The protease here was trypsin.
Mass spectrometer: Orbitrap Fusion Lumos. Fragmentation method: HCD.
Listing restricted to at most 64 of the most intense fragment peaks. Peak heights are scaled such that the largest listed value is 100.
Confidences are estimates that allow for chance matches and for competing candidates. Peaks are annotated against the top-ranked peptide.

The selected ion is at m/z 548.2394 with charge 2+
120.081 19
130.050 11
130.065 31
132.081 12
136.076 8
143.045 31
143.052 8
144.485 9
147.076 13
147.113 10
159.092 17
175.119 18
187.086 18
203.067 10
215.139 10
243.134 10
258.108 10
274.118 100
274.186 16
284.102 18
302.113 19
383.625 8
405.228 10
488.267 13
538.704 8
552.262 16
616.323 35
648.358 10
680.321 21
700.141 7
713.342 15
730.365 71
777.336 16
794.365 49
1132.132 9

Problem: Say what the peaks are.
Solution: 175.119 -> y1; 274.186 -> y2; 405.228 -> y3; 552.262 -> y4; 680.321 -> y5; 794.365 -> y6; 302.113 -> b2; 488.267 -> y4-CH4SO; 616.323 -> y5-CH4SO; 730.365 -> y6-CH4SO; 777.336 -> y6-NH3; 284.102 -> b2-H2O; 274.118 -> a2; 159.092 -> W immonium

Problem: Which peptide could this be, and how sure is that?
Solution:
#1 DWNQM(+15.99)MVR, probability 0.95
#2 DWNQMM(+15.99)VR, probability 0.05
Localization is not certain.

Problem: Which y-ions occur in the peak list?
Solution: y1, y2, y3, y4, y5 and y6.